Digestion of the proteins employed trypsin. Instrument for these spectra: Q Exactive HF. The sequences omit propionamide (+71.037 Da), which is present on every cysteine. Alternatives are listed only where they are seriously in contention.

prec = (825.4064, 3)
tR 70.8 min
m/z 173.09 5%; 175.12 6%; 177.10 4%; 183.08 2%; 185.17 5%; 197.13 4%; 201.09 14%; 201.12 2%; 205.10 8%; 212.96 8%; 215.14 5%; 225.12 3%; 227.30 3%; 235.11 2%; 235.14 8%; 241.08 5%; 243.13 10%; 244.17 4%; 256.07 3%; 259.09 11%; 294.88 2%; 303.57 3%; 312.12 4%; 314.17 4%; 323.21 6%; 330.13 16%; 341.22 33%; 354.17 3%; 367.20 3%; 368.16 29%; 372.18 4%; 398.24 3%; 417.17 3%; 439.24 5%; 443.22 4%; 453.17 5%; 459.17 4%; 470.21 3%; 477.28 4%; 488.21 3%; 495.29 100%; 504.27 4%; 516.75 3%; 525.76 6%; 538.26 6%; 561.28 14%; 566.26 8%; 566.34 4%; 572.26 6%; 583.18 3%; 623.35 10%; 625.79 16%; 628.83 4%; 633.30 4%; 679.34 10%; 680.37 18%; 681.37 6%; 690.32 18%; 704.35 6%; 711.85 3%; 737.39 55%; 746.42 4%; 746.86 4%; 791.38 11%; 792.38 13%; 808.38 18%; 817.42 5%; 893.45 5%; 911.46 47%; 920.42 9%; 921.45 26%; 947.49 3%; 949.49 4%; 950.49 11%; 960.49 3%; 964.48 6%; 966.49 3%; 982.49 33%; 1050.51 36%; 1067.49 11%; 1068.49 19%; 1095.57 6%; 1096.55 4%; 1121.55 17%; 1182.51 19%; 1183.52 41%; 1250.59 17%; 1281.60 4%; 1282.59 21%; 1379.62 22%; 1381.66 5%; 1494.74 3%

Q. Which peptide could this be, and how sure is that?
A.
1. ADEHILELEAEELASSGGGAPGPPK 99%

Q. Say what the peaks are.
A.
int(EA-CO): 173.09
int(EA-H2O): 183.08
int(EA): 201.09
int(LE-CO): 215.14
int(LE-H2O): 225.12
int(EE-H2O): 241.08
int(LE): 243.13
y2: 244.17
int(EE): 259.09
int(EAE-H2O): 312.12
int(LEA): 314.17
y3-H2O: 323.21
int(EAE): 330.13
y3: 341.22
int(ELE-H2O): 354.17
int(ELE): 372.18
y4: 398.24
int(ELEA): 443.22
b4: 453.17
int(EAEE): 459.17
y5: 495.29
b9++: 525.76
a5: 538.26
b10++: 561.28
b5: 566.26
y7: 623.35
b11++: 625.79
b6: 679.34
y8: 680.37
b12++: 690.32
y16-NH3++: 704.35
y9: 737.39
b13++: 746.86
b7: 808.38
y11-H2O: 893.45
y11: 911.46
y12-H2O: 964.48
y12: 982.49
b9: 1050.51
b22++: 1067.49
y13: 1095.57
b10: 1121.55
b11: 1250.59
b12: 1379.62
Likely also present: FGYVDFESAEDLEK/2 at m/z 824.87, with b2 205.10, b3 368.16, y5 633.30, y7 791.38, y8 920.42, y10 1182.51